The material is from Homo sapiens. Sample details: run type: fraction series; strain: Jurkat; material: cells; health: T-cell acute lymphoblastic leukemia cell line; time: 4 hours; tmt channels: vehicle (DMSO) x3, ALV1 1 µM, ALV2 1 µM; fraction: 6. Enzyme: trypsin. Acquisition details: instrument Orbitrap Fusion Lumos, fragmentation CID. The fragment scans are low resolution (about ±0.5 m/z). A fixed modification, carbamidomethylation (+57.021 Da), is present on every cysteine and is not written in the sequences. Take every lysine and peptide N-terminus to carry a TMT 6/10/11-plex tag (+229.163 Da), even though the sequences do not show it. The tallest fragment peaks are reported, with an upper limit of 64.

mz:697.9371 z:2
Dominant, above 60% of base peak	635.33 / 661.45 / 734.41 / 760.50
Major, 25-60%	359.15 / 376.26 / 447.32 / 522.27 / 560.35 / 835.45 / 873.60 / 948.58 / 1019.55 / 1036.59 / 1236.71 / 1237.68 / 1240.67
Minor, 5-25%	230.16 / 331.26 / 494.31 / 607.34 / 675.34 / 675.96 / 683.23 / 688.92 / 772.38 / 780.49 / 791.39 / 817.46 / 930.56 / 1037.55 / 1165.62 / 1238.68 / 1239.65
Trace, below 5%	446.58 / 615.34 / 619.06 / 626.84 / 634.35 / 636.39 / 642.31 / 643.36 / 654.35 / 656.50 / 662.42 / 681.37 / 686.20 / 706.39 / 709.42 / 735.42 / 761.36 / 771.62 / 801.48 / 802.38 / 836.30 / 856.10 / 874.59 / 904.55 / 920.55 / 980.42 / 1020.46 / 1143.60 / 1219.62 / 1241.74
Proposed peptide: EYLVTLAK
Reliability: firm, 99%
Also possible: none
Mods: only the fixed ones; Elemental formula: C60[13C]8H113N11[15N]2O17; Calculated monoisotopic mass: 1393.8586 Da; Precursor error: +0.7 ppm; Cleavages seen: 7 of 7; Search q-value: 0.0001; From protein: NBAS subunit of NRZ tethering complex (NBAS, A2RRP1); Residues: 956-963; Species: Homo sapiens
Peak labels:
331.26: a1 or y4 2+
359.15: b1
376.26: y1
447.32: y2
494.31: a2
522.27: b2
560.35: y3
607.34: a3
635.33: b3
636.39: b3 iso1
643.36: y4-H2O
661.45: y4
662.42: y4 iso1
688.92: precursor-H2O 2+
706.39: a4
734.41: b4
735.42: b4 iso1
760.50: y5
761.36: y5 iso1
817.46: b5-H2O
835.45: b5
836.30: b5 iso1
873.60: y6
874.59: y6 iso1
920.55: a6
930.56: b6-H2O
948.58: b6
1019.55: b7
1020.46: b7 iso1
1036.59: y7
1037.55: y7 iso1